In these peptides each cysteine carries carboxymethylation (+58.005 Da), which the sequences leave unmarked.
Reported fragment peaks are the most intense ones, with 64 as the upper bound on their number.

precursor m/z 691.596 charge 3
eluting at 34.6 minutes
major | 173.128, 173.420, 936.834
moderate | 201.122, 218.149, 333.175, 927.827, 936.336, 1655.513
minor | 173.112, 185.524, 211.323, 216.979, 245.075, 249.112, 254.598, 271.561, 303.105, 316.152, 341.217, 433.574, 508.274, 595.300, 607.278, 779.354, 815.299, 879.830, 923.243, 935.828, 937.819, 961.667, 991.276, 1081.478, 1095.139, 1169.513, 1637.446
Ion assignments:
173.128,a2
201.122,b2
218.149,y2
245.075,internal DE
316.152,b3
333.175,y3
607.278,y5
779.354,y7
927.827,y16-H2O++
936.834,y16++
1169.513,y11
Call: SLDECCHSESSTACLN[Deamidated]AK [highly likely]
Mods: deamidation on N16 | Bonds covered: 7 of 17 | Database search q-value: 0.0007 | Neutral mass: 2071.766 Da | Order taken from the database: S1-L2, E4-H7, S8-S11, T12-A13, C14-L15, A17-K18

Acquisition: Organism(s): Homo sapiens. The sample: strain: adipose-derived mesenchymal stromal cells; material: conditioned medium; treatment: none (resting); extract: proteins retained on 3 kDa filter. The peptides result from digestion with trypsin. Mass spectrometer used: Orbitrap Fusion.